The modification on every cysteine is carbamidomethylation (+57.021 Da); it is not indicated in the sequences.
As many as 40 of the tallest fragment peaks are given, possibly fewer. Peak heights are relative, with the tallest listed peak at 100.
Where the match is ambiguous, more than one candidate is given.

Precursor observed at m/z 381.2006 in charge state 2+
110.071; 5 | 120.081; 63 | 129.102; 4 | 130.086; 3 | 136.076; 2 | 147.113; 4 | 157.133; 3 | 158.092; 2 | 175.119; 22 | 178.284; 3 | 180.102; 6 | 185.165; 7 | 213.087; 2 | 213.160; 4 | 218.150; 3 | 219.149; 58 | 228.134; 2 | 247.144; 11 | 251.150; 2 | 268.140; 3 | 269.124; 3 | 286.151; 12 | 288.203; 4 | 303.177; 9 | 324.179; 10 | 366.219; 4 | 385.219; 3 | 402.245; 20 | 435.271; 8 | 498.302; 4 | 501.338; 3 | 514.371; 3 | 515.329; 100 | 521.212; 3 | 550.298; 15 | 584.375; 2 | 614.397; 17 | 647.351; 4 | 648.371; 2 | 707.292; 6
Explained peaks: 175.12 = y1 | 288.20 = y2 | 435.27 = y3 | 550.30 = y4 | 647.35 = y5 | 324.18 = y5++ | 158.09 = y1-NH3 | 120.08 = imm F
First choice: GGPDFLR (0.99)
Mass error: -0.2 ppm
Intensity explained: 29%
Bond coverage: 5 of 6
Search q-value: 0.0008
Protein match: Rho GTPase-activating protein SYDE1 (SYDE1, Q6ZW31)
Protein's organism: Homo sapiens
Precursor neutral mass: 760.387 Da
Residues whose order the peaks leave open: none

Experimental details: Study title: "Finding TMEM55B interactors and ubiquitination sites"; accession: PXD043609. This one is from Homo sapiens. Recorded for this sample: strain: U2OS; material: cells; genotype: overexpression of TMEM55B-GFP; extract: GFP immunoprecipitation, gel bands. The digest was prepared with trypsin. Recorded with HCD fragmentation (instrument: Orbitrap Fusion Lumos).